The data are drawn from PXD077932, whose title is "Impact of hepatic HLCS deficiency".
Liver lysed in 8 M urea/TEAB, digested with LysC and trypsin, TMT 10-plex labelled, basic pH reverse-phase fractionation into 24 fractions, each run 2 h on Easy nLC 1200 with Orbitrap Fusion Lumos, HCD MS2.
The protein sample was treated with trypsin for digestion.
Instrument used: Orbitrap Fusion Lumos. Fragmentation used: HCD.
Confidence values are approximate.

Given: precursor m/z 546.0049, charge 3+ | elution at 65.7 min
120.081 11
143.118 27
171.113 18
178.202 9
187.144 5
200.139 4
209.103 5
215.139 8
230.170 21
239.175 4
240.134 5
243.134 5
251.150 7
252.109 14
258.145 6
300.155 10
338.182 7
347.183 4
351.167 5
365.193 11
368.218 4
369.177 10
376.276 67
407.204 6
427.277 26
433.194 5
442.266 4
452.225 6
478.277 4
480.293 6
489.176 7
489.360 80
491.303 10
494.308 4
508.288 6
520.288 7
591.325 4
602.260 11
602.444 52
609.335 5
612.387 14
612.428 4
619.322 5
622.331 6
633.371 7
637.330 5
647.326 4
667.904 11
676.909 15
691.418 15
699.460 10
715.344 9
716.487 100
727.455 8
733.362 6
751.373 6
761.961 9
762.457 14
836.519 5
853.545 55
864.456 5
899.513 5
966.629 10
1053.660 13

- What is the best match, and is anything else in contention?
  * LGIEGLSLHNILK[TMT6plex] (firm)

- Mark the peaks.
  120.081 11 ?
143.118 27 a2
171.113 18 b2
178.202 9 ?
187.144 5 ?
200.139 4 ?
209.103 5 ?
215.139 8 int. IE-CO
230.170 21 cleaved tag
239.175 4 ?
240.134 5 int. GLS-H2O
243.134 5 int. IE
251.150 7 int. LH
252.109 14 int. HN
258.145 6 int. GLS
300.155 10 int. GIE
338.182 7 int. SLH
347.183 4 ?
351.167 5 ?
365.193 11 int. LHN
368.218 4 ?
369.177 10 ?
376.276 67 y1
407.204 6 ?
427.277 26 y5 2+
433.194 5 ?
442.266 4 ?
452.225 6 int. SLHN
478.277 4 int. LHNI
480.293 6 ?
489.176 7 ?
489.360 80 y2
491.303 10 ?
494.308 4 ?
508.288 6 ?
520.288 7 ?
591.325 4 ?
602.260 11 ?
602.444 52 y3
609.335 5 ?
612.387 14 y9 2+
612.428 4 ?
619.322 5 ?
622.331 6 ?
633.371 7 ?
637.330 5 ?
647.326 4 ?
667.904 11 y10-H2O 2+
676.909 15 y10 2+
691.418 15 ?
699.460 10 y4-NH3
715.344 9 ?
716.487 100 y4
727.455 8 ?
733.362 6 ?
751.373 6 ?
761.961 9 y12 2+
762.457 14 y12 2+ isotope
836.519 5 y5-NH3
853.545 55 y5
864.456 5 ?
899.513 5 ?
966.629 10 y6
1053.660 13 y7

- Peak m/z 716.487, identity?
  m/z 716.487, ion y4, the last 4 residues (NILK), charge 1+.